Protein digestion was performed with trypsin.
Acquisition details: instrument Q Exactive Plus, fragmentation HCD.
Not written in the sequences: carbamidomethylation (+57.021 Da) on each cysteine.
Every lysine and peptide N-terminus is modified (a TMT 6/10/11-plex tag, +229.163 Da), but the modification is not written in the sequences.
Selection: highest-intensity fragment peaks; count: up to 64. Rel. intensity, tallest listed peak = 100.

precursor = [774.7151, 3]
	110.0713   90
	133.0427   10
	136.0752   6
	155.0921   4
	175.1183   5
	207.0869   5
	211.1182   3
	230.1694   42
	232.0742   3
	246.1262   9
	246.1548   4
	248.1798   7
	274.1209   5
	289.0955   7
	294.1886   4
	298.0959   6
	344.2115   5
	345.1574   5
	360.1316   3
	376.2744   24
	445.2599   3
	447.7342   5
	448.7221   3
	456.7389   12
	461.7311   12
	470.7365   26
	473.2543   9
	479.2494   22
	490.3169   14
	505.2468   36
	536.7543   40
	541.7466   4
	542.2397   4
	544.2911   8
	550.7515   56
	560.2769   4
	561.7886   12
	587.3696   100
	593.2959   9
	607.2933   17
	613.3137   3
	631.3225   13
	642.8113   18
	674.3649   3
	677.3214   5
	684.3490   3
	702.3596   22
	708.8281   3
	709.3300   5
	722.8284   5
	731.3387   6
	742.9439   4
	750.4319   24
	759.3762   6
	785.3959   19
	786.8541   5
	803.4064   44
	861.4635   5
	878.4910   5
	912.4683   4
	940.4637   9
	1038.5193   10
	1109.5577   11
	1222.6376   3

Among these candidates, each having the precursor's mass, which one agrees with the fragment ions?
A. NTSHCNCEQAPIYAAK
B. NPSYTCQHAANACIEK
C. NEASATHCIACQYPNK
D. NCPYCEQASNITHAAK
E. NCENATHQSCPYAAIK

Pick C, NEASATHCIACQYPNK. The b and y ions that match come to 3 for A, 2 for B, 22 for C, 2 for D and 3 for E.

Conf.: 99%
Annotated peaks:
m/z 110.0713: immonium H
m/z 133.0427: immonium C(cam)
m/z 136.0752: immonium Y
m/z 230.1694: tag ion
m/z 232.0742: int(AC)
m/z 246.1262: int(CI-CO)
m/z 274.1209: int(CI)
m/z 289.0955: int(CQ)
m/z 294.1886: y3 2+
m/z 298.0959: int(HC)
m/z 344.2115: b1
m/z 345.1574: int(CIA)
m/z 360.1316: int(ACQ)
m/z 376.2744: y1
m/z 445.2599: a2
m/z 461.7311: b7-H2O 2+
m/z 470.7365: b7 2+
m/z 473.2543: b2
m/z 490.3169: y2
m/z 541.7466: b8-H2O 2+
m/z 542.2397: b8-NH3 2+
m/z 544.2911: b3
m/z 550.7515: b8 2+
m/z 587.3696: y3
m/z 607.2933: b9 2+
m/z 613.3137: b4-H2O
m/z 631.3225: b4
m/z 642.8113: b10 2+
m/z 674.3649: a5
m/z 684.3490: b5-H2O
m/z 702.3596: b5
m/z 722.8284: b11 2+
m/z 750.4319: y4
m/z 785.3959: b6-H2O
m/z 786.8541: b12 2+
m/z 803.4064: b6
m/z 861.4635: y5-NH3
m/z 878.4910: y5
m/z 912.4683: a7
m/z 940.4637: b7
m/z 1038.5193: y6
m/z 1109.5577: y7
m/z 1222.6376: y8